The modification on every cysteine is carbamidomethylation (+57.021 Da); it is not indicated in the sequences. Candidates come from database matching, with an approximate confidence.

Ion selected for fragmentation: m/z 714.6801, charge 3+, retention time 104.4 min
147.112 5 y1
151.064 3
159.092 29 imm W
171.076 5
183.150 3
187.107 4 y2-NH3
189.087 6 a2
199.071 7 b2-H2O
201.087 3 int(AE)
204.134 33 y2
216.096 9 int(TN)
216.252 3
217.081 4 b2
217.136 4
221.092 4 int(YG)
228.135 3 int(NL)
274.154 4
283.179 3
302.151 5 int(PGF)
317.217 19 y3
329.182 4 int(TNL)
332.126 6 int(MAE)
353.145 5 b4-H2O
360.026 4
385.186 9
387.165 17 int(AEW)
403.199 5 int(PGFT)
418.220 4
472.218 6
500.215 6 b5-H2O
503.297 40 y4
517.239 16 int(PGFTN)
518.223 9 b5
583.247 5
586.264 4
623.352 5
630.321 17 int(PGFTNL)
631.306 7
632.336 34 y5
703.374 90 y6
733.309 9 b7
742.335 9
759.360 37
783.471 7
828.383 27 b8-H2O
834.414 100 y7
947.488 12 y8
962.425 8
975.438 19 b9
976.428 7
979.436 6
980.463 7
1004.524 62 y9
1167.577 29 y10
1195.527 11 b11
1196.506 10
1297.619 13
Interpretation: ESPGFTNLEYGLMAEWLGK, 0.99
PTMs: none
Calculated mass: 2141.0139 Da
Intensity explained: 79%
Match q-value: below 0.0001
Protein: Uncharacterized protein (SMACR_07559, A0A8S8ZYA4)
Organism: Sordaria macrospora
Neutral mass: 2141.018 Da

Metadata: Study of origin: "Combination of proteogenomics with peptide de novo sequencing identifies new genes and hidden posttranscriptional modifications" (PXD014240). Biological source: Sordaria macrospora. Protease: trypsin.